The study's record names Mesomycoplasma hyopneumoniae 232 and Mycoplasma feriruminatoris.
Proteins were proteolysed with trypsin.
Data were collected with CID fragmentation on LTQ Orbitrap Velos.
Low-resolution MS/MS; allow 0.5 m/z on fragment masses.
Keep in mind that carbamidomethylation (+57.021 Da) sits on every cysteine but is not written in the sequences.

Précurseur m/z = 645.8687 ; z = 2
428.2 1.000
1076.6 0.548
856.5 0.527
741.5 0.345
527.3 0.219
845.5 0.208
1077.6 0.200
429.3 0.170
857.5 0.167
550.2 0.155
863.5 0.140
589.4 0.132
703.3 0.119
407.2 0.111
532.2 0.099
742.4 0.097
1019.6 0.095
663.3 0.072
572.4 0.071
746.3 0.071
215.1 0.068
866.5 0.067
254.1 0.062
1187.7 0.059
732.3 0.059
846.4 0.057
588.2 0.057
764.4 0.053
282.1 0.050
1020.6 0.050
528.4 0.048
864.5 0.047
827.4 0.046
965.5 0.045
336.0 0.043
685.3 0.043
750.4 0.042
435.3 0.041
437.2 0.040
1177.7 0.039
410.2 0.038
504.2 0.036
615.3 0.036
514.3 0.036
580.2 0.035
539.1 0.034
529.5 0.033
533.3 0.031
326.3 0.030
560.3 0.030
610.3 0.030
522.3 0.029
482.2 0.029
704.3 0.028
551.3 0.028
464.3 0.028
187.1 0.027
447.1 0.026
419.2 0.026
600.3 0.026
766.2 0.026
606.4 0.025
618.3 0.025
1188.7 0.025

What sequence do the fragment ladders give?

With m/z 645.8687 and charge 2+, the precursor has a neutral mass of 1289.723 Da.

Reading from the C-terminal end, the y series starts at water plus a proton (19.018):
y 428.2: +409.2 = a gap, left open
y 527.3: +99.1 = V
y 741.5: +214.2 = a gap that may be D + V, or L/I + T (this step gives no order)
y 856.5: +115.0 = D
y 1019.6: +163.1 = Y
y 1076.6: +57.0 = G
y 1177.7: +101.1 = T
The gap from the last y ion to the whole peptide (MH+) is 113.0, which corresponds to L/I

From a start of one proton (1.007), the b ions read from the N-terminal end:
b2 215.1: +214.1 = a gap that may be D + V, or L/I + T (this step gives no order)
b4 435.3: +220.2 = a gap that may be G + Y (this step gives no order)
b5 550.2: +114.9 = D
b6 663.3: +113.1 = L/I
b7 764.4: +101.1 = T
b8 863.5: +99.1 = V
From the last b ion up to MH+ less water: 409.2 = a gap, left open

These singly charged ions give only part of the sequence: LTGYDLTV<gap 409.2>. L is written for L/I.

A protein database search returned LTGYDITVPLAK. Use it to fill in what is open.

409.2 = PLAK (calculated 409.269)
Its calculated mass is 1289.723 Da, and the precursor gives 1289.723.

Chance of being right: 0.99
Peak annotations:
y_4 428.2
y_5 527.3
y_7 741.5
y_8 856.5
y_9 1019.6
y_10 1076.6
y_11 1177.7
y_11++ 589.4
b_2 215.1
b_4 435.3
b_5 550.2
b_6 663.3
b_7 764.4
b_8 863.5
y_4-H2O 410.2
y_6-H2O 610.3
b_3-H2O 254.1
b_5-H2O 532.2
b_7-H2O 746.3
b_8-H2O 845.5
a_2 187.1
a_4 407.2
a_5 522.3
y_4 13C 429.3
y_5 13C 528.4
b_5-H2O 13C 533.3
b_5 13C 551.3
y_7 13C 742.4
b_8-H2O 13C 846.4
y_8 13C 857.5
b_8 13C 864.5
y_9 13C 1020.6
y_10 13C 1077.6